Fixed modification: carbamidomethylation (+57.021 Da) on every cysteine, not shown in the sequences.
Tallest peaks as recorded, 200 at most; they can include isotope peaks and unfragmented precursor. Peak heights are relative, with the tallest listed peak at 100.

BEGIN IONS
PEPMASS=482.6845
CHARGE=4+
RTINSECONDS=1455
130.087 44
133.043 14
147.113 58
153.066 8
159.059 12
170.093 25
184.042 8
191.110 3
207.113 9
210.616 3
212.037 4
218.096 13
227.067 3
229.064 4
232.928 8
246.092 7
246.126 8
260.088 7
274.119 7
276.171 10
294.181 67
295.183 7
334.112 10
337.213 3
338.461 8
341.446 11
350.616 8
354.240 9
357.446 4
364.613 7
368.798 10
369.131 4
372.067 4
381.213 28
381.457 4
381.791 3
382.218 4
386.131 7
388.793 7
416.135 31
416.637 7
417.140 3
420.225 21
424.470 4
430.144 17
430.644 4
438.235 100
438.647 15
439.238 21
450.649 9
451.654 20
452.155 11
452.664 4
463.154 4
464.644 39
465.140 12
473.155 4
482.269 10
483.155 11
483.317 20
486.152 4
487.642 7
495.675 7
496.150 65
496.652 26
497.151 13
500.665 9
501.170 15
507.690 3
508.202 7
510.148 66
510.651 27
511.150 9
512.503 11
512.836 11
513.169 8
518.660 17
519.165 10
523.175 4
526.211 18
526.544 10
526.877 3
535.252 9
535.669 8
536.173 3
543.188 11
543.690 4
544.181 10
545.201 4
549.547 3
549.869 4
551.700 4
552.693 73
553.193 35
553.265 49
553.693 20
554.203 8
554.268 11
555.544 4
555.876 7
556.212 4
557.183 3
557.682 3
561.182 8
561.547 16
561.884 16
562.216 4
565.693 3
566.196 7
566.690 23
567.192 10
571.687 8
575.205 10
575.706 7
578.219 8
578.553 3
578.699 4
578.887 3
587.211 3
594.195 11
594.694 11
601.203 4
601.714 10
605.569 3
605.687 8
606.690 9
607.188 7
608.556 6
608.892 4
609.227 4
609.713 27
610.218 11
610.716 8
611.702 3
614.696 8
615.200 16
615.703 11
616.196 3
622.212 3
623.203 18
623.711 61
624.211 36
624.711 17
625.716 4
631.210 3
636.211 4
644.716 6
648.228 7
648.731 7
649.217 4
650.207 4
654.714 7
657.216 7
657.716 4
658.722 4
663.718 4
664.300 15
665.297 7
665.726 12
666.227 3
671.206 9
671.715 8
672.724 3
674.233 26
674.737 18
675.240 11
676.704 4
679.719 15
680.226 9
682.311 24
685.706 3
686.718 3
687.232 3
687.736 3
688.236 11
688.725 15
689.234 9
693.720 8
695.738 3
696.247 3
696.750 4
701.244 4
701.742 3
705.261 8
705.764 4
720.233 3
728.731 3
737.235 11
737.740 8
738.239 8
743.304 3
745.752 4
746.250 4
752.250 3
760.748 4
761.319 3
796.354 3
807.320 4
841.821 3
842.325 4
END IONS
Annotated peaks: no assignments
Best candidate: none found

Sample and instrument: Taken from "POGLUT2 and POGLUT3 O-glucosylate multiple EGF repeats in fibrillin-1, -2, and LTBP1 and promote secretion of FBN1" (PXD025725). The sample material stems from Homo sapiens. Proteins were subjected to digestion with trypsin. Mass spectrometer: Q Exactive. Fragmentation method: HCD.